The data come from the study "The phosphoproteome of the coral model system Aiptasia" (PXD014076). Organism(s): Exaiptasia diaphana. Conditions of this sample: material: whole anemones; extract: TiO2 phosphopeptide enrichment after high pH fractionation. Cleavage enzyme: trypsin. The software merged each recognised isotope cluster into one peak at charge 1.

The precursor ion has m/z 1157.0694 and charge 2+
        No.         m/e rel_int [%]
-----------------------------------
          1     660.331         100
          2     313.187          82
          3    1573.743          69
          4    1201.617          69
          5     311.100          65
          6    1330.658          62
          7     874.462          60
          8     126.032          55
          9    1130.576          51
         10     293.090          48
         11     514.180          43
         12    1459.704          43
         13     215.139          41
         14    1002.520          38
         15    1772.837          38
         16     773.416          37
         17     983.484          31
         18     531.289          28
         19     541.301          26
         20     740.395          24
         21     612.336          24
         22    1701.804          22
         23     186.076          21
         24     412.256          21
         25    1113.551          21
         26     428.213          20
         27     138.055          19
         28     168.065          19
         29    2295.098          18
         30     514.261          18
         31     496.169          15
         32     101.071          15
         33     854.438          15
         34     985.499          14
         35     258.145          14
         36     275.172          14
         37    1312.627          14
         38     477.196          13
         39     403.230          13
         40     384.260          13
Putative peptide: IAQVEAQNEEAQQTIEQQQK
Conf.: high
Modifications: none; Elemental formula: C95H157N29O38; Monoisotopic mass: 2312.1244 Da; Precursor error: -0.1 ppm; Share of listed intensity explained: 76%; Backbone bonds with an ion: 16 of 19; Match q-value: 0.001; Protein: Uncharacterized protein (A0A913WWE5); Location: 2174-2193; Stretches of unproven order: I1-Q3, Q19-K20
Identified fragments:
ion	m/z
Q immonium	101.07
internal TI	215.14
y(2)-NH3	258.15
y(2)	275.17
b(3)	313.19
a(4)	384.26
y(3)	403.23
b(4)	412.26
internal AQVE	428.21
y(4)-NH3	514.26
y(4)	531.29
b(5)	541.30
b(6)	612.34
y(5)	660.33
b(7)	740.40
y(6)	773.42
b(8)	854.44
y(7)	874.46
b(9)	983.48
y(8)-NH3	985.50
y(8)	1002.52
y(9)-NH3	1113.55
y(9)	1130.58
y(10)	1201.62
y(11)	1330.66
y(12)	1459.70
y(13)	1573.74
y(14)	1701.80
y(15)	1772.84